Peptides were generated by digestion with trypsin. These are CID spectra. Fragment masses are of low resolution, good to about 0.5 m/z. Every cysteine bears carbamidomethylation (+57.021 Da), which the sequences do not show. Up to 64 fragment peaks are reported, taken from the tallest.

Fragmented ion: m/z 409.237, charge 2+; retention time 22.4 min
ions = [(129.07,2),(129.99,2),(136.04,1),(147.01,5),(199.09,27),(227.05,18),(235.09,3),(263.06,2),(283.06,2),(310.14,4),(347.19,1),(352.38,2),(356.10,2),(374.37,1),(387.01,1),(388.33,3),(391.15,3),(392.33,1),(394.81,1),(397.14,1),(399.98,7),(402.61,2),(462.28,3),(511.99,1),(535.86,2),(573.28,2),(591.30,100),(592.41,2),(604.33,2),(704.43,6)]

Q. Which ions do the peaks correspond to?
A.
  129.99 y1-NH3
  147.01 y1
  199.09 a2
  227.05 b2
  462.28 y4
  573.28 y5-H2O
  591.30 y5
  592.41 y5 isotope
  704.43 y6

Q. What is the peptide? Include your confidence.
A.
1. LIEDSIK	very high, 98%

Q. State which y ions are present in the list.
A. y1, y4, y5 and y6.

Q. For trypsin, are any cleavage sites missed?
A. No site was missed.